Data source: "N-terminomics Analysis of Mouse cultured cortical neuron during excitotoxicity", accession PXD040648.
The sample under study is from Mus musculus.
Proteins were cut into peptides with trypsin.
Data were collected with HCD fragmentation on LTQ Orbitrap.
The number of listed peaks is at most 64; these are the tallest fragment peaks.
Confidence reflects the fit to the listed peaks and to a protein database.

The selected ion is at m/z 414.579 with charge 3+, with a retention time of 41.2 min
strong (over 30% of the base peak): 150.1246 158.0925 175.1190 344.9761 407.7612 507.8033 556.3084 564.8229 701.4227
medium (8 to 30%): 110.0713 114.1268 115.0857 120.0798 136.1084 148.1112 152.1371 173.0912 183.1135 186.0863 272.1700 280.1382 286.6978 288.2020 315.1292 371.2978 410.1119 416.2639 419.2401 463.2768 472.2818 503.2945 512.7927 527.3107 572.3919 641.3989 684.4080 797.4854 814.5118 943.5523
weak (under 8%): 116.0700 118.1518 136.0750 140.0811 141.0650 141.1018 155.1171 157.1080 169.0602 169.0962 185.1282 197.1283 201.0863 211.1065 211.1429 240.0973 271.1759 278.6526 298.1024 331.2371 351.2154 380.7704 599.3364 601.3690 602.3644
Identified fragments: 157.11 y1-H2O; 158.09 y1-NH3; 173.09 internal AE-CO; 175.12 y1; 186.09 internal NA; 201.09 internal AE; 211.11 b2-NH3; 271.18 a3; 286.70 y4 2+; 288.20 y2; 315.13 internal NAE; 351.22 y5 2+; 407.76 y6 2+; 416.26 y3; 463.28 y7-H2O 2+; 472.28 y7 2+; 507.80 y8 2+; 556.31 y9-NH3 2+; 564.82 y9 2+; 572.39 y4; 684.41 y5-NH3; 701.42 y5; 797.49 y6-NH3; 814.51 y6; 943.55 y7
ID: INAEIEK[Dimethyl]QLR (prob. 90%)
Mods: dimethylation on K7; Intensity explained: 55%; Bond coverage: 9 of 9; Protein match: Guanine nucleotide-binding protein subunit alpha-11 (Gna11, P21278); Location: 21-30; Organism: Mus musculus; Observed mass: 1240.715 Da; Order taken from the database: none